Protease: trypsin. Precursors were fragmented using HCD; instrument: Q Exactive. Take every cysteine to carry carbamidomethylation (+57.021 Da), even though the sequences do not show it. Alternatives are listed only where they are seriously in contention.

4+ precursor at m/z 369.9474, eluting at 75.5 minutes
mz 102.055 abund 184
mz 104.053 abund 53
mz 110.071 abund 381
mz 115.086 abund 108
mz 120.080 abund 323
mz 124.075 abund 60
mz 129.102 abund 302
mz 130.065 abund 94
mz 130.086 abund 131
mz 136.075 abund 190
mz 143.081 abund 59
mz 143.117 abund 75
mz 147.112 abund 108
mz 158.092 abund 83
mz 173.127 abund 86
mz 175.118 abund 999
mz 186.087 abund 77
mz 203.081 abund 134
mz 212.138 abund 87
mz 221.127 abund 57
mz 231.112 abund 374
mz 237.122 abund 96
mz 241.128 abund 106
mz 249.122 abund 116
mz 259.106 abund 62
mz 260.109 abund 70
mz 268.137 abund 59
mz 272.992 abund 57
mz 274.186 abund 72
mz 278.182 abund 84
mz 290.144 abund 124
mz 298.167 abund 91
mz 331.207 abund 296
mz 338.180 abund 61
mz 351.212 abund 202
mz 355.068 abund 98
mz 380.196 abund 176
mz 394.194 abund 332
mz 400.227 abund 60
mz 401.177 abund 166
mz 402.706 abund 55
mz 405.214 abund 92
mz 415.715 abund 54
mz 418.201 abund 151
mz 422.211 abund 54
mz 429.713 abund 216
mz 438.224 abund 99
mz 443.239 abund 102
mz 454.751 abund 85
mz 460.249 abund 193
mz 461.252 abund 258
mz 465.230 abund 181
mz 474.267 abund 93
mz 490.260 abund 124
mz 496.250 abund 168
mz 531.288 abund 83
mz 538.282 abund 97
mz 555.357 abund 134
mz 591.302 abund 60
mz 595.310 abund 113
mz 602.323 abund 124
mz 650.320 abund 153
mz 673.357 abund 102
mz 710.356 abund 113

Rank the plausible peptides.
QRPGLDHAALQDR 0.99

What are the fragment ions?
175.118 → y1
110.071 → imm(H)
394.194 → b7-NH3++
429.713 → b8-NH3++
465.230 → b9-NH3++
401.177 → y3-NH3
650.320 → b6-NH3
418.201 → y3
290.144 → y2
602.323 → y5
673.357 → y6
438.224 → b8++
158.092 → y1-NH3
531.288 → y4
268.137 → b2-NH3
402.706 → b7++
422.211 → b4-NH3